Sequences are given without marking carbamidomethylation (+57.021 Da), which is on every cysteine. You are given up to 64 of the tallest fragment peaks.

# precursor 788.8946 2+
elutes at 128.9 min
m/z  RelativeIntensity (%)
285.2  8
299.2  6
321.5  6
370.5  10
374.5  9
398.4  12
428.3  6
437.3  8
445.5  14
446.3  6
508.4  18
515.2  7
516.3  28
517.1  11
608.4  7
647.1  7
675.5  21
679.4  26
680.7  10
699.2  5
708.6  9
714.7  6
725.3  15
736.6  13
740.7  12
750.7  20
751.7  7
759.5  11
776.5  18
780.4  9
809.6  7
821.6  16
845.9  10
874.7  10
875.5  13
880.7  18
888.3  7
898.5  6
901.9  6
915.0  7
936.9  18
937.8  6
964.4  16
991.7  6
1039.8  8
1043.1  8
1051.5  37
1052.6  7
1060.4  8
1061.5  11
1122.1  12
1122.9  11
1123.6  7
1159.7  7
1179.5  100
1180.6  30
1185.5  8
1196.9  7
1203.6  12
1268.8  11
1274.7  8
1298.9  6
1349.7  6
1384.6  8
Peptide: AGVGIGADDAAYAAAGAR
Probability correct: 99%
PTMs: none; Molecular formula: C66H105N21O24; Calculated monoisotopic mass: 1575.7641 Da; Precursor error: +6.7 ppm; Share of listed intensity explained: 52%; Bonds covered: 10 of 17; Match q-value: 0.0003; Protein's organism: Rhizobium leguminosarum; Neutral mass: 1575.775 Da
Matched peaks:
* 374.5 = y4
* 445.5 = y5
* 516.3 = y6
* 679.4 = y7
* 821.6 = y9
* 1051.5 = y11
* 1179.5 = y13
* 647.1 = y14^2
* 1349.7 = y15
* 675.5 = y15^2
* 725.3 = y16^2
* 398.4 = b5
* 898.5 = b11
* 1061.5 = b12
* 1203.6 = b14
* 428.3 = y5-NH3
* 437.3 = b6-H2O
* 508.4 = b7-H2O
* 809.6 = b10-H2O
* 1185.5 = b14-H2O
* 1384.6 = b17-H2O
* 446.3 = y5 isotope
* 1052.6 = y11 isotope
* 1180.6 = y13 isotope

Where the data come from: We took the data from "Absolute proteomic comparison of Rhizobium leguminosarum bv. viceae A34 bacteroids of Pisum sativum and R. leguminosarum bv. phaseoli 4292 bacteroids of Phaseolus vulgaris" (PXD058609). Experimental condition: material: root nodule bacteroids. Cleavage enzyme: trypsin. Fragment spectra were generated by CID and measured on LTQ Orbitrap. Fragment tolerance: 0.5 m/z.